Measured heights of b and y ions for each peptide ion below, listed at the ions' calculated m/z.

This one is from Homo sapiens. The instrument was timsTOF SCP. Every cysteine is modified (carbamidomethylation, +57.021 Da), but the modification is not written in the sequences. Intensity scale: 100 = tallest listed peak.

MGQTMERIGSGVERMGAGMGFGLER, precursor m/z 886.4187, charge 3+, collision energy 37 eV
317.128:8.2 b(3)
474.225:23.6 b(8)^2+
474.267:39.1 y(4)
574.763:100.0 b(11)^2+
621.336:17.3 y(5)
624.297:90.0 b(12)^2+
678.357:54.5 y(6)
834.360:41.8 b(7)
855.906:75.4 y(17)^2+
866.419:33.6 y(8)
994.477:52.7 y(10)
1125.518:38.2 y(11)

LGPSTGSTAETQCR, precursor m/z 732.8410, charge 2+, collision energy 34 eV
355.198:60.0 b(4)
456.245:62.8 b(5)
463.208:77.1 y(3)
513.267:100.0 b(6)
564.256:38.6 y(4)
693.298:88.6 y(5)
764.336:68.6 y(6)
865.383:34.3 y(7)
952.415:71.4 y(8)
1009.437:64.3 y(9)
1110.484:61.4 y(10)

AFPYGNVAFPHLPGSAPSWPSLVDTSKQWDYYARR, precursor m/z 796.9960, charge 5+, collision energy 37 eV
219.113:14.4 b(2)
283.164:12.5 y(4)^2+
316.166:15.3 b(3)
364.696:19.0 y(5)^2+
402.257:16.2 y(3)
422.209:35.0 y(6)^2+
479.229:31.1 b(4)
515.249:17.1 y(7)^2+
536.250:10.9 b(5)
565.320:9.4 y(4)
579.278:22.3 y(8)^2+
601.293:12.9 b(11)^2+
643.325:9.8 y(9)^2+
650.293:9.2 b(6)
686.841:17.5 y(10)^2+
706.362:14.9 b(13)^2+
728.384:47.0 y(5)
737.365:26.7 y(11)^2+
749.362:35.4 b(7)
778.388:14.0 b(15)^2+
794.879:72.7 y(12)^2+
820.399:8.1 b(8)
843.411:19.5 y(6)
844.413:34.1 y(13)^2+
862.433:9.0 b(17)^2+
900.955:25.6 y(14)^2+
905.949:13.6 b(18)^2+
944.471:23.6 y(15)^2+
967.467:10.5 b(9)
992.997:100.0 y(16)^2+
1029.490:17.3 y(7)
1047.515:6.8 b(20)^2+
1086.037:23.6 y(17)^2+
1129.553:5.7 y(18)^2+
1157.549:10.3 y(8)
1178.079:10.1 y(19)^2+
1201.579:9.6 b(11)
1213.598:11.6 y(20)^2+
1314.663:2.2 b(12)
1334.151:20.1 y(23)^2+

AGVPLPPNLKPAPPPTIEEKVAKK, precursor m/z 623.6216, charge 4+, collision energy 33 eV
228.134:39.7 b(3)
325.187:32.2 b(4)
346.245:36.3 y(3)
351.729:100.0 y(6)^2+
438.271:38.4 b(5)
445.313:40.4 y(4)
472.792:64.4 y(8)^2+
571.843:41.8 y(10)^2+
573.408:35.6 y(5)
620.369:62.3 y(11)^2+
632.377:28.1 b(7)
668.895:51.4 y(12)^2+
944.578:30.1 y(8)
1027.604:30.1 y(19)^2+
1142.678:19.9 y(10)

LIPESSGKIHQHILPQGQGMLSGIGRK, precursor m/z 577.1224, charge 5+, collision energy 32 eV
303.214:19.7 y(2)
360.235:31.8 y(3)
365.732:33.5 y(7)^2+
431.252:30.1 y(8)^2+
473.319:10.3 y(4)
530.341:45.1 y(5)
552.303:48.1 y(11)^2+
595.830:50.2 b(11)^2+
616.332:18.0 y(12)^2+
617.373:100.0 y(6)
664.359:38.6 b(12)^2+
664.859:37.8 y(13)^2+
721.401:20.6 y(14)^2+
730.457:47.6 y(7)
777.444:14.6 b(14)^2+
861.497:9.9 y(8)
918.510:3.9 b(17)^2+
918.519:23.6 y(9)
982.539:24.5 b(18)^2+
1046.578:34.8 y(10)
1103.599:8.6 y(11)

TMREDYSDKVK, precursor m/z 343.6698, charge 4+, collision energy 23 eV
374.276:86.4 y(3)
389.197:50.6 b(3)
442.184:100.0 b(7)^2+
489.303:39.5 y(4)
576.335:92.6 y(5)
633.266:51.9 b(5)
739.398:25.9 y(6)

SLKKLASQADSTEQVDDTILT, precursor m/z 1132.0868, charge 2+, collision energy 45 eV
329.218:100.0 b(3)
457.313:80.0 b(4)
562.308:50.0 y(5)
570.397:28.8 b(5)
641.434:83.7 b(6)
856.525:11.2 b(8)
904.462:32.5 y(8)